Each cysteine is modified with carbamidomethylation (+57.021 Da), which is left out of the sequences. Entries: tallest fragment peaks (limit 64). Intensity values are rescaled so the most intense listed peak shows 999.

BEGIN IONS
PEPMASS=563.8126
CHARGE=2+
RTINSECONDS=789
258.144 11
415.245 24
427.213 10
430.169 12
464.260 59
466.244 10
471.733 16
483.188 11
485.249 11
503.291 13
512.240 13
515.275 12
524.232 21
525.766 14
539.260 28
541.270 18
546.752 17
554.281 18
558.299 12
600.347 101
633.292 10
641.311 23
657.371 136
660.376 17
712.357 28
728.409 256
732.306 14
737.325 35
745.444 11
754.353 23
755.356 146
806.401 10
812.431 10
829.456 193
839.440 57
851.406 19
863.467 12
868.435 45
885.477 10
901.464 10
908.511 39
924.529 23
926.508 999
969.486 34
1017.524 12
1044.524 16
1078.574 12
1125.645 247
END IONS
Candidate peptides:
- TVPTAGPASGIR - 99%
Modifications: none
Molecular formula: C48H83N15O16
Precursor error: -3.2 ppm
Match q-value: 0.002
Stretches of unproven order: T1-V2, A8-R12
Fragment ions:
258.144,internal-SGI
503.291,y5
600.347,y6
657.371,y7
728.409,y8
812.431,y9-NH3
829.456,y9
926.508,y10

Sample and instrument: The sample was obtained from Phytophthora nicotianae. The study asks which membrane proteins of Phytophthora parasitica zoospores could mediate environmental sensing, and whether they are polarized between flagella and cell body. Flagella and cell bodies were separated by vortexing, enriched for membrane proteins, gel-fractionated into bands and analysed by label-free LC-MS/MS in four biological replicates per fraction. Enzyme: trypsin. Acquisition was done on timsTOF Pro.